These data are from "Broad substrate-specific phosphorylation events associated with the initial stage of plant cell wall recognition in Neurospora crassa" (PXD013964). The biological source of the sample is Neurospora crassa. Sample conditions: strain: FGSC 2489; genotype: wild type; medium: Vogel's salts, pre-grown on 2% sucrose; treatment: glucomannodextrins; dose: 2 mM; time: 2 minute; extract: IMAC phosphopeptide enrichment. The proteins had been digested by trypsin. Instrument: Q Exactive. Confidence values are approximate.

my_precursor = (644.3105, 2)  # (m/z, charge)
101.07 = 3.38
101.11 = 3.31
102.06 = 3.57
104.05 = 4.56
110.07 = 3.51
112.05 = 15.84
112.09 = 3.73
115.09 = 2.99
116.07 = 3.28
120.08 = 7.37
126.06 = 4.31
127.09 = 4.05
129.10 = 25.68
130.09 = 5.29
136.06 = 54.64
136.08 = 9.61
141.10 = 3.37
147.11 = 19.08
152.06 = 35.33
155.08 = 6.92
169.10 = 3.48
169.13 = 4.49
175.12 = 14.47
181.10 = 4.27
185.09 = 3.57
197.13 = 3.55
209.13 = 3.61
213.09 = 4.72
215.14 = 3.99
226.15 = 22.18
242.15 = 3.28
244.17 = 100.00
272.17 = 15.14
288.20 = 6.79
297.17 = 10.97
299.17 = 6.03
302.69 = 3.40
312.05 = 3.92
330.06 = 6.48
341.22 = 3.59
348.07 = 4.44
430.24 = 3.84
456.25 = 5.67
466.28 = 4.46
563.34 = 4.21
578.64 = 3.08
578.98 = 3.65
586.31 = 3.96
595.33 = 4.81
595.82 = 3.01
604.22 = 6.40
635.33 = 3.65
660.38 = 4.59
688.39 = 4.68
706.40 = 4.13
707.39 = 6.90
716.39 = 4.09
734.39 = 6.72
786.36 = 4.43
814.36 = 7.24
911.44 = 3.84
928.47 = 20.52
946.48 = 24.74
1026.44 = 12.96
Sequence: KDC[+57.0215]TGYPPPPR
How sure: 90%
Mods: carbamidomethylation on C3; Calculated mass: 1286.6078 Da; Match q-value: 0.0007; Taxon: Neurospora crassa; Neutral mass: 1286.606 Da; Residues the ladder does not order: K1-Y6
Labelled peaks: a1 (101.11) | R-NH3 immonium (112.09) | Y immonium (136.08) | y1 (175.12) | y2 (272.17) | y4 (466.28) | y5 (563.34)